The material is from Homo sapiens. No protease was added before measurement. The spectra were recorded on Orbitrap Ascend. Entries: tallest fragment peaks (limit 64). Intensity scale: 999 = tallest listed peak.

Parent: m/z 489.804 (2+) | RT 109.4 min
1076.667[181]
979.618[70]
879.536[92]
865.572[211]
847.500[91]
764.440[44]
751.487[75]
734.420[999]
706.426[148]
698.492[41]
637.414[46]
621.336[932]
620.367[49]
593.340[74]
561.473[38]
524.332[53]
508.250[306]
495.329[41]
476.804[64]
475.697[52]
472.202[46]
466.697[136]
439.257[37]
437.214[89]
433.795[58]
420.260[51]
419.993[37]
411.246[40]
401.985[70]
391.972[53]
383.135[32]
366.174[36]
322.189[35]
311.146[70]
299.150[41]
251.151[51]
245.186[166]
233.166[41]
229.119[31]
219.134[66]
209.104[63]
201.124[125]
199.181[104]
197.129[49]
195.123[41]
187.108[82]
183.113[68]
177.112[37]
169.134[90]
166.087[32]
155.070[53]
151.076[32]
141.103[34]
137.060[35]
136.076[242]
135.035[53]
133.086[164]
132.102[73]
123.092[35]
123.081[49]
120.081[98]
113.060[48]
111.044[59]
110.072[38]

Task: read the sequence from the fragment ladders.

At charge 2+, a precursor m/z of 489.804 gives a neutral mass of 977.593 Da.

With a proton (1.007) as the starting point, the b ladder from the N-terminus reads:
b2 209.104: +208.097 = a gap consistent with A + H
b3 322.189: +113.085 = L/I
b4 437.214: +115.025 = D
b5 508.250: +71.036 = A
b6 621.336: +113.086 = L/I
b7 734.420: +113.084 = L/I
b8 847.500: +113.080 = L/I
Whole peptide (MH+, less water) minus the last b ion: 113.09 = L/I

Together the steps give (208.097 Da)LDALLLL, with each open stretch written as its mass. L stands for leucine or isoleucine, which have the same mass.

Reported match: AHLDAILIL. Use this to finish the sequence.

Gap 208.097 -> AH (208.096)
Its calculated mass is 977.591 Da, and the precursor gives 977.593.

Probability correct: 99%
Fragment matches:
m/z 110.072: immonium H
m/z 132.102: y1
m/z 201.124: internal LD-CO
m/z 209.104: b2
m/z 229.119: internal LD
m/z 245.186: y2
m/z 251.151: internal HL
m/z 322.189: b3
m/z 437.214: b4
m/z 508.250: b5
m/z 593.340: a6
m/z 621.336: b6
m/z 706.426: a7
m/z 734.420: b7
m/z 847.500: b8